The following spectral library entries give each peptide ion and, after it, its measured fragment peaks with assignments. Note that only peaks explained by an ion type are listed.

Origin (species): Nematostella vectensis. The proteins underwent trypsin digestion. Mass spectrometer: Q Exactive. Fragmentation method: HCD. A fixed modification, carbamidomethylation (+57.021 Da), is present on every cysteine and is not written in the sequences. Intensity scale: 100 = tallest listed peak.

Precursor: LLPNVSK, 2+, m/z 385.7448
70.066/12 [imm(P)]
72.082/6 [imm(V)]
84.082/5 [imm(K-17)]
86.097/100 [imm(L/I)]
129.103/6 [y1-18]
130.087/1 [y1-17]
147.113/3 [y1]
199.181/57 [a2]
212.104/16 [int(PN)]
227.176/11 [b2]
234.145/5 [y2]
272.659/14 [y5^2]
311.172/12 [int(PNV)]
333.215/6 [y3]
398.205/4 [int(PNVS)]
447.257/6 [y4]
526.305/2 [y5-18]
544.311/52 [y5]
Estimated confidence: 98%

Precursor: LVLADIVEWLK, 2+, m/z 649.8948
129.103/6 [y1-18]
147.113/4 [y1]
157.134/8 [int(LA-28)]
185.130/13 [int(LA)]
185.166/100 [a2]
213.160/62 [b2]
229.119/5 [int(DI)]
260.200/4 [y2]
300.157/5 [int(LAD)]
326.246/6 [b3]
446.279/6 [y3]
575.324/7 [y4]
674.386/7 [y5]
787.471/7 [y6]
902.492/21 [y7]
973.535/24 [y8]
1086.620/33 [y9]
Estimated confidence: 99%